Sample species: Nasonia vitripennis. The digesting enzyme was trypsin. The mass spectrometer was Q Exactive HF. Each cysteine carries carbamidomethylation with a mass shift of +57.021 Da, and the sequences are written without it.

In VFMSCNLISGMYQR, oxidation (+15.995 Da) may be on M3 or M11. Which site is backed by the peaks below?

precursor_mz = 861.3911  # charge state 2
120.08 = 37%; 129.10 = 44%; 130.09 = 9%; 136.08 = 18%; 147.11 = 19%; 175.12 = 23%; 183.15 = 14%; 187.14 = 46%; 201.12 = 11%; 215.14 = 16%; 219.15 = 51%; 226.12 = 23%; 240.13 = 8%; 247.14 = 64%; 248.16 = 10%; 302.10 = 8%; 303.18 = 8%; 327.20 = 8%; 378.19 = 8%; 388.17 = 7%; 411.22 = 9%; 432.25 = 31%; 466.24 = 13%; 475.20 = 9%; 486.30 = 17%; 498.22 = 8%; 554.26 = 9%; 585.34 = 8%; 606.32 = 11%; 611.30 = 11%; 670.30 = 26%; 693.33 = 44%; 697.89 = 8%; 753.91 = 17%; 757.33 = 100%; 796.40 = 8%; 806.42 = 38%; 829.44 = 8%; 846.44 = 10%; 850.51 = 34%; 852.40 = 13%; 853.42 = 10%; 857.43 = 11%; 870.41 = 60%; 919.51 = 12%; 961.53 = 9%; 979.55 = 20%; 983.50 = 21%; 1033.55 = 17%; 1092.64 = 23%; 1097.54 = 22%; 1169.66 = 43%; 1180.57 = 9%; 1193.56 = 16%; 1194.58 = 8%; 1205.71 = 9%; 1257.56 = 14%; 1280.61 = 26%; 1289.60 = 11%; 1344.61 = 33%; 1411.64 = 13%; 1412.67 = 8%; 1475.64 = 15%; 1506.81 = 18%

It is M11, and not M3, that fits y6 at 757.33, y7 at 870.41 and y11 at 1344.61. So it is M11: VFMSCNLISGM(ox)YQR.

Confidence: near certain, 99%
Assigned peaks: 757.33 = y6 | 247.14 = b2 | 870.41 = y7 | 219.15 = a2 | 693.33 = y6-CH4SO | 806.42 = y7-CH4SO | 120.08 = imm F | 1344.61 = y11 | 670.30 = y5 | 1280.61 = y11-CH4SO | 175.12 = y1 | 1097.54 = y9 | 983.50 = y8 | 136.08 = imm Y | 1033.55 = y9-CH4SO | 1475.64 = y12 | 1257.56 = y10 | 1411.64 = y12-CH4SO | 466.24 = y3 | 201.12 = int(IS) | 475.20 = int(SCNL) | 303.18 = y2 | 378.19 = b3 | 388.17 = int(CNL)